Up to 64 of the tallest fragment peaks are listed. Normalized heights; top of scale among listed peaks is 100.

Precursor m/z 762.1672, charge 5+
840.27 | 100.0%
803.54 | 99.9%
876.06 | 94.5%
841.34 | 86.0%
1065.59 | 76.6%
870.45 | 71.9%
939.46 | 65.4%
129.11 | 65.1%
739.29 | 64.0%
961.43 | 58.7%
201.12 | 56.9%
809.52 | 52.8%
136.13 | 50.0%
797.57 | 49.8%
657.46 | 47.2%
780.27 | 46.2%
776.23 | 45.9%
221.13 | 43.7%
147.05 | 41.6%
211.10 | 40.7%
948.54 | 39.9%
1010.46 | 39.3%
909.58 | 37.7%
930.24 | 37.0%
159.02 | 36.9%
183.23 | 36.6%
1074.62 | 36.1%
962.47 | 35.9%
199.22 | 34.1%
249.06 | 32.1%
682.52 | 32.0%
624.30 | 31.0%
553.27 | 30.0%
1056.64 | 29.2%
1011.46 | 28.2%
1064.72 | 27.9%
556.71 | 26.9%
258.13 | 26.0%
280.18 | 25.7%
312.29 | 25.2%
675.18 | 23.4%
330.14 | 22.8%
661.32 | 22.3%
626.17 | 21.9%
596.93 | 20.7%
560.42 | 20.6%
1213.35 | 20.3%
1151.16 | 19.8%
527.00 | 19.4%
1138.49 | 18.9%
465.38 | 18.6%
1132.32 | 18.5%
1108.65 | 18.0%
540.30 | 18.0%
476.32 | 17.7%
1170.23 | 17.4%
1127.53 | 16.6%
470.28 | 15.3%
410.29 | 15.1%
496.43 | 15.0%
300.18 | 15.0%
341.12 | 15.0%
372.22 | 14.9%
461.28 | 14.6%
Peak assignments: 129.11 y1-18, 147.05 y1, 470.28 y9^2, 540.30 b5-18, 553.27 y5, 624.30 y6, 661.32 b17^3, 739.29 y7, 809.52 b21^3, 840.27 y8, 939.46 y9, 1010.46 y10, 1011.46 y10+i, 1138.49 y11, 1170.23 b20^2, 1213.35 b21^2
Shortlist:
  EDQKGQEHTIDELKQDSFPISLEQAVTDAAM(ox)TSK with an M+1 precursor (0.85)
PTMs: oxidation on M31
Formula: C160H257N43O62S
Theoretical neutral mass: 3804.8000 Da
Explained intensity: 27%
Backbone bonds with an ion: 11 of 33
Taxon: Mus musculus

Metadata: organism=Mus musculus. The sample: strain: Swiss; material: brain synaptic membrane fraction; time: postnatal day 15; extract: co-immunoprecipitation, on-bead tryptic digest. Digest: trypsin. Precursors were fragmented using HCD; instrument: Orbitrap Fusion. Fragments were measured at unit resolution, so match them within 0.5 m/z.